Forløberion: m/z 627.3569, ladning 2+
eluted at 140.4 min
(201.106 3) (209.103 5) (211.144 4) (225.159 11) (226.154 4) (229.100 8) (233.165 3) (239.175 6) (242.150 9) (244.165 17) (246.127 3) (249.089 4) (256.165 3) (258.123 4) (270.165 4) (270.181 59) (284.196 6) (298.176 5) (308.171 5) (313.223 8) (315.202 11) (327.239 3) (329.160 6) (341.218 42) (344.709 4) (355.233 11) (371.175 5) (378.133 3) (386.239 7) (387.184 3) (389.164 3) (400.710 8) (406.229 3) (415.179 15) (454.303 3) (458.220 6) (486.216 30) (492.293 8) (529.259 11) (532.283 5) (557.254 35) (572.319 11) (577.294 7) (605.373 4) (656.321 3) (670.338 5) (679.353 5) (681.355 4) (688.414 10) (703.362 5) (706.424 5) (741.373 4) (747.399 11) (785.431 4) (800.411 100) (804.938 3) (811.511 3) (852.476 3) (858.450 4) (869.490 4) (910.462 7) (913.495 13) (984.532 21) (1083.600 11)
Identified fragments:
ion	m/z
int(PM-CO)	201.106
int(IP)	211.144
y2-H2O+	226.154
int(PM)	229.100
y2+	244.165
int(WA)	258.123
b3+	270.181
int(VAI)	284.196
y3-NH3+	298.176
a4+	313.223
y3+	315.202
int(WAA)	329.160
b4+	341.218
y4+	386.239
int(MWA)	389.164
y7++	400.710
int(PMW)	415.179
b5+	454.303
int(PMWA)	486.216
int(PMWAA)	557.254
y5+	572.319
y6+	703.362
y7+	800.411
y8+	913.495
y9+	984.532
y10+	1083.600
Sequence: AVVAIPMWAAPK
Reliability: 99%
Other possibilities: none
Mods: none
Chemical formula: C60H96N14O13S
Calculated mass: 1252.7002 Da
Share of listed intensity explained: 69%
Cleavages seen: 9 of 11
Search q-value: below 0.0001
Species: Chlorobaculum tepidum
Precursor neutral mass: 1252.699 Da
Order not shown by the fragments: A1-V2, P11-K12
Further peaks fit a co-eluting peptide: HAVIALTYVYGIGNTSAK, 3+, precursor 626.68. Ions: b2+ 209.103, b3+ 308.171, y4+ 406.229, b5+ 492.293, y6+ 577.294, b6+ 605.373, b7+ 706.424, y8+ 747.399, b8+ 869.490, y9+ 910.462

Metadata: The sample analysed here came from Chlorobaculum tepidum TLS. Sample details: material: whole cell lysate; time: 20 hours post incubation. The protein sample was treated with trypsin for digestion. Dissociation method: HCD.